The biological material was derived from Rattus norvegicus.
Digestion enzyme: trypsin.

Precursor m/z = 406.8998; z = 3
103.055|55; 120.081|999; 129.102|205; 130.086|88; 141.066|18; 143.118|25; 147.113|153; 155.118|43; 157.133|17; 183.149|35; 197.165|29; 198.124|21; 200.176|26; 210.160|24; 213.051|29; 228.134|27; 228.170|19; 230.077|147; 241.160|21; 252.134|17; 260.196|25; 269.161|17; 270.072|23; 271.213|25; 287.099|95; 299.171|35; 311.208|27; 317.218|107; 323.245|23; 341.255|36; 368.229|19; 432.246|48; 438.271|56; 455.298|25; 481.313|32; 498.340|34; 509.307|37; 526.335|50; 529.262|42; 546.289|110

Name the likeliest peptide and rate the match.
KVINAFNDGLK (secure, 99%)

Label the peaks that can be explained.
147.11 = y1 | 260.20 = y2 | 317.22 = y3 | 432.25 = y4 | 546.29 = y5 | 228.17 = b2 | 341.26 = b3 | 455.30 = b4 | 526.34 = b5 | 129.10 = y1-H2O | 130.09 = y1-NH3 | 529.26 = y5-NH3 | 210.16 = b2-H2O | 323.25 = b3-H2O | 438.27 = b4-NH3 | 509.31 = b5-NH3 | 200.18 = a2 | 498.34 = a5 | 228.13 = internal IN | 230.08 = internal ND | 287.10 = internal NDG | 299.17 = internal INA | 120.08 = F immonium